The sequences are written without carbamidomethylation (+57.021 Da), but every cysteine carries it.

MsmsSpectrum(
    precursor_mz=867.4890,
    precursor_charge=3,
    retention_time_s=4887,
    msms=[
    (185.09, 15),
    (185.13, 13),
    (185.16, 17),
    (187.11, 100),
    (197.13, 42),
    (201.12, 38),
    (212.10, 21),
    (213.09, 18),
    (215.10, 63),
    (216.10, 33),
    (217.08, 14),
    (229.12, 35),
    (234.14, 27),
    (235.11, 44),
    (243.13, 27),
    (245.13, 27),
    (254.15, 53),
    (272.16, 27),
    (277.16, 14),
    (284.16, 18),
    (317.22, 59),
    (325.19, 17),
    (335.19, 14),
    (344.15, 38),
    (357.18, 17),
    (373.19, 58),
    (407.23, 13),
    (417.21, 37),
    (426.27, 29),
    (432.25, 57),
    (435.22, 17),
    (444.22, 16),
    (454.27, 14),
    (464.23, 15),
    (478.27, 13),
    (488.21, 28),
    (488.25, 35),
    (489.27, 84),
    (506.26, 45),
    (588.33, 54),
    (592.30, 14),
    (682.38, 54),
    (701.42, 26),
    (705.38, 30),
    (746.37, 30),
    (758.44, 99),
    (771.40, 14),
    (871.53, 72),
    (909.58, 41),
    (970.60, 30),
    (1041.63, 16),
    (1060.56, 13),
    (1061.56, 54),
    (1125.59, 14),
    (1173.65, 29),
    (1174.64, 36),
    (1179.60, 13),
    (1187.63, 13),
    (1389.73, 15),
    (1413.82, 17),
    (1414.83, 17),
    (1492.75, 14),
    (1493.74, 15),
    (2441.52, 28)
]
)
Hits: {"ASLYAPVSGIIDPFQAVIGLVGN(+0.98)GLK": 0.98}
Mods: deamidation on N23; Molecular formula: C121H194N28O35; Matched intensity: 46%; Bonds covered: 13 of 25; Stretches of unproven order: A1-L3, P6-D12, P13-Q15, G24-K26
Assignments:
b3-18 254.15
b3 272.16
int PVS 284.16
y3 317.22
int PFQ 373.19
a4 407.23
b4-18 417.21
y4 432.25
b4 435.22
int PFQA 444.22
int PVSGI 454.27
a5 478.27
int DPFQ 488.21
b5-18 488.25
y5 489.27
b5 506.26
y6 588.33
y7 701.42
y8 758.44
b8-18 771.40
y9 871.53
y10 970.60
y11 1041.63
b12 1187.63
y14 1413.82
y14 isotope 1414.83

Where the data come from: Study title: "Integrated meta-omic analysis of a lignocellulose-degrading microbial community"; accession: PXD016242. Sample conditions: organism: SEM1b microbial consortium (Ruminiclostridium thermocellum, Coprothermobacter proteolyticus, Methanothermobacter thermautotrophicus and others); material: cells from culture; medium: spruce cellulose medium; time: 23 h. Proteolysis: trypsin. Acquired on Q Exactive with HCD.